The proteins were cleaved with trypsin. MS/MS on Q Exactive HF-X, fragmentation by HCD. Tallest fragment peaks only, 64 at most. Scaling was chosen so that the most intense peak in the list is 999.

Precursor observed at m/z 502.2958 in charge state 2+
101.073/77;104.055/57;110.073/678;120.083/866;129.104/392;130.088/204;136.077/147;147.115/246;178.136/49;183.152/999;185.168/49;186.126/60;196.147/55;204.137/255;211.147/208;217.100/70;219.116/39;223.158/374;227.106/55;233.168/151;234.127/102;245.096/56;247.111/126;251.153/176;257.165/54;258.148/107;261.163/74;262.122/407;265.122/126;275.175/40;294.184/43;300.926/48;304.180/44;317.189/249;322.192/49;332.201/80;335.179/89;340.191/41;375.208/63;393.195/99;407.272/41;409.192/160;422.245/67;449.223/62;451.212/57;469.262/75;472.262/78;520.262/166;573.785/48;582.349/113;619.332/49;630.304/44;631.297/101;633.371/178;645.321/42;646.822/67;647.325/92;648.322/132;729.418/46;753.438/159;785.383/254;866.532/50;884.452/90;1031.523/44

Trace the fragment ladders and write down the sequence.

The precursor is at m/z 502.2958, its charge is 2+, and its neutral mass is 1002.577 Da.

The y series goes from the C-terminus, and its starting value is water plus a proton (19.018):
y1 147.115: +128.097 = K
y2 275.175: +128.060 = Q
y3 422.245: +147.070 = F
y(n) 753.438: +331.193 = a gap (residues unknown)
y(n) 866.532: +113.094 = L/I
Beyond the last y ion, up to the whole peptide (MH+): 137.05 = H

b series, read from the N-terminus, starting from a proton (1.007):
b2 251.153: +250.146 = a gap that may be H + L/I (this step gives no order)
b3 322.192: +71.039 = A
b4 469.262: +147.070 = F
b5 582.349: +113.087 = L/I
b6 729.418: +147.069 = F
The last b ion falls 256.16 short of MH+ minus water, which corresponds to a gap that may be K + Q (this step gives no order)

Peptide match HIAFLFQK; calc. mass 1002.565 Da. The masses do not tell L from I, so that choice is not read from the ladders.

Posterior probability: 99%
Annotated peaks:
y(1)	147.115
y(2)	275.175
y(3)	422.245
y(6)	753.438
y(7)	866.532
b(2)	251.153
b(3)	322.192
b(4)	469.262
b(5)	582.349
b(6)	729.418
y(1)-H2O	129.104
y(1)-NH3	130.088
y(2)-H2O	257.165
y(2)-NH3	258.148
b(3)-H2O	304.180
a(2)	223.158
IAF internal	332.201
immonium Q	101.073
immonium H	110.073
immonium F	120.083